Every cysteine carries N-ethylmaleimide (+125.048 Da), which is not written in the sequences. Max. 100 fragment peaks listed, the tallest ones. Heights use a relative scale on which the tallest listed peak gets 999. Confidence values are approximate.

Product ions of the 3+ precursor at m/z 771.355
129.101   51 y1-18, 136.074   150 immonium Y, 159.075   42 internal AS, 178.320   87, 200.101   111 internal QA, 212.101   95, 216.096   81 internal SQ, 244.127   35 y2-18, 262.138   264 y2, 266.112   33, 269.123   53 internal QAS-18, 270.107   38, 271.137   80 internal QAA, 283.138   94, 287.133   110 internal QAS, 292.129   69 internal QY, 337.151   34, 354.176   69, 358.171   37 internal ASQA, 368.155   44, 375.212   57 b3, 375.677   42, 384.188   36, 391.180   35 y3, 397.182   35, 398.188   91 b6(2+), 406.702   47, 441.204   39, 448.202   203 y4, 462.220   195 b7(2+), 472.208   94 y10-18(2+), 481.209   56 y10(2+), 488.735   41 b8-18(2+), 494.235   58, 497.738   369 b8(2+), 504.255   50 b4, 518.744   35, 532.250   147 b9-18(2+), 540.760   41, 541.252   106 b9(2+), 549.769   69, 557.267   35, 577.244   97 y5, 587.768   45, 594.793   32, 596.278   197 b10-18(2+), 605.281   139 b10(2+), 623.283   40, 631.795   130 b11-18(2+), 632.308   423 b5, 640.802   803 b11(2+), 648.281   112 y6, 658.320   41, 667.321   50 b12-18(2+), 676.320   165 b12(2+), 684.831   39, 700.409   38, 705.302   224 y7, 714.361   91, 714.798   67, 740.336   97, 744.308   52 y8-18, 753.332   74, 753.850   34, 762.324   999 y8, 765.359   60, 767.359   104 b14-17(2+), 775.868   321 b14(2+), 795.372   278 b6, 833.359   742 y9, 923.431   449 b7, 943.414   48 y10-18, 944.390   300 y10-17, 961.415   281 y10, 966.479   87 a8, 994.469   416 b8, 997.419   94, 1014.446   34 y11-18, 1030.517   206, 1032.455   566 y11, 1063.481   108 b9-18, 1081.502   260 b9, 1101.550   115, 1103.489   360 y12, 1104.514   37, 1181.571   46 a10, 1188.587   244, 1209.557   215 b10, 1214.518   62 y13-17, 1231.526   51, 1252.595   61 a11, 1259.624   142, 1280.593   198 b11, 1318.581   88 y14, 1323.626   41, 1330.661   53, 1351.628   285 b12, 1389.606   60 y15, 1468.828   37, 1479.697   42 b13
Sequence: RFAEQYQASQAAQAGGAEGEN(+0.98)K (confidence 0.99)
Modifications: deamidation on N21; Elemental formula: C96H146N30O37; Monoisotopic mass: 2311.0465 Da; Matched intensity: 81%; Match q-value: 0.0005; Measured neutral mass: 2311.043 Da; Order not shown by the fragments: R1-A3, N21-K22

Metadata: Organisms in this study: Yarrowia lipolytica and Rhodotorula toruloides. Experimental condition: strain: IFO0880; material: cells; method: label-free data-dependent acquisition, Orbitrap Fusion Lumos. The peptides come from proteins digested with trypsin. Note that fragmentation was by HCD.